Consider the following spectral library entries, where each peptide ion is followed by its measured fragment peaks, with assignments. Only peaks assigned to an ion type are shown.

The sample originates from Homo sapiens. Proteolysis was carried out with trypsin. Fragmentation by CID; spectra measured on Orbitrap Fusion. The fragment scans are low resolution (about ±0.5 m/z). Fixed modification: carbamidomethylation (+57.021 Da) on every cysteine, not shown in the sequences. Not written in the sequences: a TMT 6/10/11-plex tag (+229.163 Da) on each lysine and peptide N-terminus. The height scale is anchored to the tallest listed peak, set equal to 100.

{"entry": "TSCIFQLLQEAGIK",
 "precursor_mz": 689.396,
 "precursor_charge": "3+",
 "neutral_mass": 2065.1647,
 "data": [[1193.7, 4, "b8 isotope"], [1192.6, 5, "b8"], [1080.5, 1, "b7 isotope"], [1079.5, 2, "b7"], [966.6, 2, "b6"], [874.6, 3, "y6"], [846.3, 100, "b13++"], [789.8, 74, "b12++"], [760.8, 19, "b11++"], [746.4, 3, "y5"], [725.7, 45, "b10++"], [661.1, 2, "b9++"], [618.4, 3, "y4 isotope"], [617.5, 7, "y4"], [597.0, 7, "b8++"], [547.4, 6, "y3 isotope"], [546.4, 23, "y3"], [540.5, 7, "b7++"], [528.4, 3, "y3-H2O"], [490.4, 3, "y2 isotope"], [489.4, 12, "y2"], [377.3, 5, "y1 isotope"], [376.3, 49, "y1"]]}
Match confidence: 99%